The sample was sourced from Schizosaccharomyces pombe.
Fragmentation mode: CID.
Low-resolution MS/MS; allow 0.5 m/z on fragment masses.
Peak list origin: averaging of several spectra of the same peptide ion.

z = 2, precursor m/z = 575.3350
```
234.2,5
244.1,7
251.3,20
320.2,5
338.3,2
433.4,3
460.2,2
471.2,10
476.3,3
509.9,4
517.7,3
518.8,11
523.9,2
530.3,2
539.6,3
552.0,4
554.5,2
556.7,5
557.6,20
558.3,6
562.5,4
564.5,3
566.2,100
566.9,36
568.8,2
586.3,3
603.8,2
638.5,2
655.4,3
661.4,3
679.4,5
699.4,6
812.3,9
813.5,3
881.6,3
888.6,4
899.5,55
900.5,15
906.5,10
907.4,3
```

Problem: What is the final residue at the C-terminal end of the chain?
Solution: Lysine (K).

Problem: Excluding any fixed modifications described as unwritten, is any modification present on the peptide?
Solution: Negative.

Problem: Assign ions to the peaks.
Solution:
244.1 y2
471.2 y4
586.3 y5
699.4 y6
812.3 y7
899.5 y8
518.8 y9^2
251.3 b2
338.3 b3
564.5 b5
679.4 b6
906.5 b8
881.6 y8-H2O
320.2 b3-H2O
433.4 b4-H2O
661.4 b6-H2O
888.6 b8-H2O
566.2 prec-H2O^2
900.5 y8 iso1
907.4 b8 iso1

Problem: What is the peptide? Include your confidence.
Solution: IHSIIDNIPK (prob. 99%)